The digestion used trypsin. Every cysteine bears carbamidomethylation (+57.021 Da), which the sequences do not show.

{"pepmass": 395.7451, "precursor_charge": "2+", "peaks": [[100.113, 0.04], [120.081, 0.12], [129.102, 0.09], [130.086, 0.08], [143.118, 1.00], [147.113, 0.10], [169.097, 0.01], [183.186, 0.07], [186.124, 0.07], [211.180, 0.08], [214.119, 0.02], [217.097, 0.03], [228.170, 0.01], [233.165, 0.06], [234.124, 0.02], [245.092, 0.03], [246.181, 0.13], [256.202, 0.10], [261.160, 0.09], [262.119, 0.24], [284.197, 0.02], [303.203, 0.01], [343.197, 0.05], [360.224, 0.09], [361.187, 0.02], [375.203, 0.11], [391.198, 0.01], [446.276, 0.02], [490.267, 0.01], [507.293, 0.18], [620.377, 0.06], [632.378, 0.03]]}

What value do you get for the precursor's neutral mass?
Multiplying (m/z − 1.00728) by 2 gives a neutral mass of 789.476 Da.

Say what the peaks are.
147.113 y1 +K, 360.224 y3 +VN, 507.293 y4 +F, 620.377 y5 +I, 284.197 b3 +VAI, 129.102 y1-H2O, 130.086 y1-NH3, 343.197 y3-NH3, 490.267 y4-NH3, 143.118 a2, 256.202 a3, 186.124 VN-CO internal, 214.119 VN internal, 233.165 IF-CO internal, 261.160 IF internal, 361.187 FVN internal, 120.081 imm(F)

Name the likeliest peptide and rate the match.
VAIFVNK, 98%